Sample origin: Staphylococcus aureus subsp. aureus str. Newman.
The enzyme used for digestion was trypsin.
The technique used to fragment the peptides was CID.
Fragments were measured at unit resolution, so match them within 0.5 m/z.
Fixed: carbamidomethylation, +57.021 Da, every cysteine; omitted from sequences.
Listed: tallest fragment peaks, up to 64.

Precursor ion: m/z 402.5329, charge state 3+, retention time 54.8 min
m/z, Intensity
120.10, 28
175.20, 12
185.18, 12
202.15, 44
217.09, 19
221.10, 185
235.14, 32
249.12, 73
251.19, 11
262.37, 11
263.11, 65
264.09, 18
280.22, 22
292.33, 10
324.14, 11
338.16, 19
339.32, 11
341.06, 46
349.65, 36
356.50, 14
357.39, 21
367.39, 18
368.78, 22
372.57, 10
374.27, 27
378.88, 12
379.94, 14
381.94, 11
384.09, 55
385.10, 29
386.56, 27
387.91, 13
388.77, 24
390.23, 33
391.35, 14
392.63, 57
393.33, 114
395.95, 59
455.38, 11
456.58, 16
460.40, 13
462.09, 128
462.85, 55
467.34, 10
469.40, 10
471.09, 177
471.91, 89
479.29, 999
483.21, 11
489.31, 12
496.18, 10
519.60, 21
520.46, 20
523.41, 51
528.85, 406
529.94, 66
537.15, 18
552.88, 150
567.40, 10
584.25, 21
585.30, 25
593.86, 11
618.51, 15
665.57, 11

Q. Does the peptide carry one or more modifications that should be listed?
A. Modifications to report: none.

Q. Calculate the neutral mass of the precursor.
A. 1204.577 Da. Working: subtract the proton mass 1.00728 from the m/z, then multiply by 3.

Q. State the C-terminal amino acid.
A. K, that is, lysine.

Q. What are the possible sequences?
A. TFYEQFKDK 99%

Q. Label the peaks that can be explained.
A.
imm. F: 120.10
a2+: 221.10
b2+: 249.12
y3+: 390.23
y7++: 479.29
y8++: 552.88

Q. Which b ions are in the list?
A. b2.